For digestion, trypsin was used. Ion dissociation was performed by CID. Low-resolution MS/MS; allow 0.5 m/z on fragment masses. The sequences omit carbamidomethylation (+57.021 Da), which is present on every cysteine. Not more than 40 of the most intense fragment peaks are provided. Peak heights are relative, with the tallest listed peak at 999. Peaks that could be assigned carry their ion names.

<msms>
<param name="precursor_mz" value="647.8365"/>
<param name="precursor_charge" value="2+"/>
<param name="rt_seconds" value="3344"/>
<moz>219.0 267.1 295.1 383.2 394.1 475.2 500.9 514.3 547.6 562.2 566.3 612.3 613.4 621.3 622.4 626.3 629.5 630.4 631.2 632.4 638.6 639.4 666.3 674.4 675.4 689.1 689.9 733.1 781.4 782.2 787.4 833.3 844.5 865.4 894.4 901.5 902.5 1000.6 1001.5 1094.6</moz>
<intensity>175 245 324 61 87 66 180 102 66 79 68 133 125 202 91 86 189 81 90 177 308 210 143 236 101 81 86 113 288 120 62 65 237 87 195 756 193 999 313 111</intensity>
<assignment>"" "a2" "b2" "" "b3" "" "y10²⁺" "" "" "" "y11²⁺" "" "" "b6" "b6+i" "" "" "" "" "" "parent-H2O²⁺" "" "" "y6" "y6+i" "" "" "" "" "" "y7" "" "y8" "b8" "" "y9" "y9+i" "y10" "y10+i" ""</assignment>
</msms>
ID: YMVGGIDEVIAK
Certainty: 0.99
Formula: C58H95N13O18S | Theoretical neutral mass: 1293.6639 Da | Precursor error: -4.2 ppm | Matched intensity: 61% | Cleavages seen: 7 of 11 | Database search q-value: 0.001 | Neutral mass: 1293.658 Da